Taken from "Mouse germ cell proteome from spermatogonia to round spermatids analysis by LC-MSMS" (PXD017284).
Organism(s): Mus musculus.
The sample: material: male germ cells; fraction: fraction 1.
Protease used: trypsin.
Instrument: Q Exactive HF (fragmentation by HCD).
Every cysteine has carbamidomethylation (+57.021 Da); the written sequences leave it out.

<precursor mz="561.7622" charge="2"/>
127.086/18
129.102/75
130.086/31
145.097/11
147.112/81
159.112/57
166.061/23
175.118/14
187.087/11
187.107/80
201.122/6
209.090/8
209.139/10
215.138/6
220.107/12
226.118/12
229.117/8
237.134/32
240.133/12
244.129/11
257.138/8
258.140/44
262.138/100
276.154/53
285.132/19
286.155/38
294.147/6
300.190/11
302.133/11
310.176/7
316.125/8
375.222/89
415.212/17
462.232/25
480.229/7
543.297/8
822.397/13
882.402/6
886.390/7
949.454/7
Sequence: VHFTSQEM(+15.99)K [0.90]
Molecular formula: C48H75N13O16S
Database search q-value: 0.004
Protein match: tRNA pseudouridine synthase Pus10 (Pus10, Q9D3U0)
Protein's organism: Mus musculus
Assignments: y1 = 147.112, y2 = 294.147, y7 = 886.390, b2 = 237.134, y1-H2O = 129.102, y1-NH3 = 130.086, y7-CH4SO = 822.397, a2 = 209.139